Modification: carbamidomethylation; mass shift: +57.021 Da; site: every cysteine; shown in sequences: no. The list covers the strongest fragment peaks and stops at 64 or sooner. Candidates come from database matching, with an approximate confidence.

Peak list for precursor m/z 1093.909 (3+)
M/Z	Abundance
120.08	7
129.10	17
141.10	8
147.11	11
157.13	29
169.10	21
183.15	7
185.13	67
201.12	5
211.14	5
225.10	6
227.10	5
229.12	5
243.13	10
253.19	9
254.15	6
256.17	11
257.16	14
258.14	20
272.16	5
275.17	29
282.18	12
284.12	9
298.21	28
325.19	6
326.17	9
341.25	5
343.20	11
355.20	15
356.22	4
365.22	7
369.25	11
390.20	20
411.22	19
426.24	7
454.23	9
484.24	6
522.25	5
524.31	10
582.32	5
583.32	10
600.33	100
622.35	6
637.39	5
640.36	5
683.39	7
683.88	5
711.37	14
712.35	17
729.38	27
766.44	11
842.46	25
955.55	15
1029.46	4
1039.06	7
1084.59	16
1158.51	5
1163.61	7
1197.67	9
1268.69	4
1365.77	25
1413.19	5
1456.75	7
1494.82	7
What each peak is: 147.11 y1 +K, 275.17 y2 +Q, 390.20 y3 +D, 600.33 y5 +PI, 729.38 y6 +E, 842.46 y7 +L, 955.55 y8 +L, 1084.59 y9 +E, 1197.67 y10 +L, 1365.77 y12 +PA, 683.39 y12²⁺, 1494.82 y13 +E, 1039.06 y18²⁺, 185.13 b2 +IA, 298.21 b3 +I, 369.25 b4 +A, 129.10 y1-H2O, 257.16 y2-H2O, 258.14 y2-NH3, 582.32 y5-H2O, 711.37 y6-H2O, 712.35 y6-NH3, 640.36 b7-H2O, 157.13 a2, 341.25 a4, 141.10 int(PA-CO), 169.10 int(PA), 183.15 int(PI-CO), 201.12 int(TV), 211.14 int(PI), 227.10 int(PE), 229.12 int(VE), 243.13 int(LE), 254.15 int(IAS-H2O), 256.17 int(AIA), 272.16 int(IAS), 282.18 int(PAL), 326.17 int(VEP), 343.20 int(AIAS), 355.20 int(PEK), 356.22 int(LEL), 411.22 int(EPAL), 454.23 int(PIDQ), 484.24 int(PEKE), 524.31 int(PALEL), 637.39 int(PALELL)
What it could be: {"IAIASTTVETTDPEKEVEPALELLEPIDQK": "near certain"}
Molecular formula: C144H239N33O53 | Monoisotopic mass: 3278.7021 Da | Matched intensity: 86% | Cleavages seen: 15 of 29 | Observed mass: 3278.705 Da | Residues the ladder does not order: I1-A2, S5-D12, P13-V17, P19-A20, P26-I27

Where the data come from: Species of origin: Homo sapiens. Experimental condition: run type: fraction series; material: post-mortem brain tissue; clinical group: dementia; fraction: ERLIC fraction 12. Note that fragmentation was by HCD.